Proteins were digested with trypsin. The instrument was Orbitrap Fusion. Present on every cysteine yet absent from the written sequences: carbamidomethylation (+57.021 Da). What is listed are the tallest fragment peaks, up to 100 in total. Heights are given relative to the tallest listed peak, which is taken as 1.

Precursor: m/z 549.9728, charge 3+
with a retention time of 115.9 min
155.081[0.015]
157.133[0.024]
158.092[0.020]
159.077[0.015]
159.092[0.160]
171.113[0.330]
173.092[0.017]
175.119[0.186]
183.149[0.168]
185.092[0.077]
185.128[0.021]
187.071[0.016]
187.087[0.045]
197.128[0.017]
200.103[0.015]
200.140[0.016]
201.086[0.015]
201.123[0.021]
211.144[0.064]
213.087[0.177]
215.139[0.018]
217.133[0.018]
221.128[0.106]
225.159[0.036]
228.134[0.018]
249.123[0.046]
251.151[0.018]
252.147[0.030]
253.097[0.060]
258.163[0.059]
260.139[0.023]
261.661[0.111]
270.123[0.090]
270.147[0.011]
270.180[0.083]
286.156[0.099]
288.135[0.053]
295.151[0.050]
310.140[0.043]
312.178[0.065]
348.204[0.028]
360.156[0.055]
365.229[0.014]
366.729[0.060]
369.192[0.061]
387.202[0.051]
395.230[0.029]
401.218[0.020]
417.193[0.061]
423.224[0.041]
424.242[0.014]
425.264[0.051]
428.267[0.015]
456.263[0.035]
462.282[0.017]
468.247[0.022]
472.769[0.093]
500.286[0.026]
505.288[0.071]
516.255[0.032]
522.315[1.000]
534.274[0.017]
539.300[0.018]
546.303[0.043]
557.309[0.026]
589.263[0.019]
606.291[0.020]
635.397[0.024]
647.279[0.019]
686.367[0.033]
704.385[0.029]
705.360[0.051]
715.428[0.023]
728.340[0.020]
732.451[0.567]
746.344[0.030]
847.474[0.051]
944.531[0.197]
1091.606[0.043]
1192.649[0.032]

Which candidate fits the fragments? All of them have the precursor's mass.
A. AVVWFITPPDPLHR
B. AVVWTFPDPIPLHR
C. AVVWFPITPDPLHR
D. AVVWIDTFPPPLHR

Best fit: B
Matched ions (b and y): 9 for A, 19 for B, 9 for C and 9 for D.

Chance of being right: 99%
Peak annotations: 158.092 = y1-NH3, 159.092 = imm. W, 171.113 = b2, 175.119 = y1, 183.149 = int. PI-CO, 185.092 = int. PD-CO, 211.144 = int. PI, 213.087 = int. PD, 221.128 = int. TF-CO, 249.123 = int. TF, 251.151 = int. LH, 260.139 = int. WT-CO, 261.661 = y4++, 270.123 = int. WT-H2O, 270.180 = b3, 286.156 = int. VW, 288.135 = int. WT, 295.151 = y2-NH3, 310.140 = int. PDP, 312.178 = y2, 348.204 = int. PLH, 360.156 = int. FPD, 366.729 = y6++, 369.192 = int. VWT-H2O, 387.202 = int. VWT, 423.224 = int. PDPI, 424.242 = y7++, 425.264 = y3, 428.267 = a4, 456.263 = b4, 472.769 = y8++, 505.288 = y4-NH3, 522.315 = y4, 534.274 = int. VWTF, 539.300 = b5-H2O, 546.303 = y9++, 557.309 = b5, 635.397 = y5, 686.367 = b6-H2O, 715.428 = y6-NH3, 732.451 = y6, 847.474 = y7, 944.531 = y8, 1091.606 = y9, 1192.649 = y10